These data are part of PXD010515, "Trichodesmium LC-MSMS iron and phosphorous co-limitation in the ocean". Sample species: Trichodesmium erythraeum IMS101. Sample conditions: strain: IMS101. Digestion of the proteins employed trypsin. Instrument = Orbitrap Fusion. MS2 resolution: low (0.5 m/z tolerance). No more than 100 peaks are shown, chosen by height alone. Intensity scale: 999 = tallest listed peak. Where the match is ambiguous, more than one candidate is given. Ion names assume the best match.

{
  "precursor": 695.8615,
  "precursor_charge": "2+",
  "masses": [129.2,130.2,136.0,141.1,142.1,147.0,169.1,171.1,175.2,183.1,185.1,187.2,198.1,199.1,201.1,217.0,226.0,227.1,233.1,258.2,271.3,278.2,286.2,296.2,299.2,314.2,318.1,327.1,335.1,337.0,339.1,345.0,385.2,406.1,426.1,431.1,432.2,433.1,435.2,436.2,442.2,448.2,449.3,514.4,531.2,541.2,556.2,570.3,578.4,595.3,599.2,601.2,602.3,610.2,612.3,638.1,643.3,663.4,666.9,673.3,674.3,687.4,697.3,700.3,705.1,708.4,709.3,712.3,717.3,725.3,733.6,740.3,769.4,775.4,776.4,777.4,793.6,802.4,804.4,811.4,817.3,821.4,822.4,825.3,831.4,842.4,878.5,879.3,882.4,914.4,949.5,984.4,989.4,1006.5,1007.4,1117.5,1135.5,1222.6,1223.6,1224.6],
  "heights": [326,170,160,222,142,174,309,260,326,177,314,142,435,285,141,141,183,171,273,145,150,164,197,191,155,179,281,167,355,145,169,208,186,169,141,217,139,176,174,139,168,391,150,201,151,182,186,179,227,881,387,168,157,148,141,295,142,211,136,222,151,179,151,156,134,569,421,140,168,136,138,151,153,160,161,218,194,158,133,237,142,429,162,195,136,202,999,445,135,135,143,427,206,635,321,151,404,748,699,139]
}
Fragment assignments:
a2	141.1
b2	169.1
y1	175.2
y2-NH3	318.1
y2	335.1
b4	385.2
y3	448.2
y3 M+1	449.3
b6	570.3
y4	595.3
y5	708.4
y6-NH3	804.4
y6	821.4
y6 M+1	822.4
y7	878.5
y7 M+1	879.3
y8	1006.5
y8 M+1	1007.4
y9-H2O	1117.5
y9	1135.5
y10	1222.6
y10 M+1	1223.6
Interpretation: APSEQGLIFLC[Carbamidomethyl]R, 99%
Mods: carbamidomethylation on C11
Formula: C61H99N17O18S
Mass error: +0.7 ppm
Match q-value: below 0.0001
Source protein: Tocopherol cyclase (Tery_1802, Q114L4)
Protein's organism: Trichodesmium erythraeum
Observed mass: 1389.708 Da
Order not fixed by the main ion series: A1-P2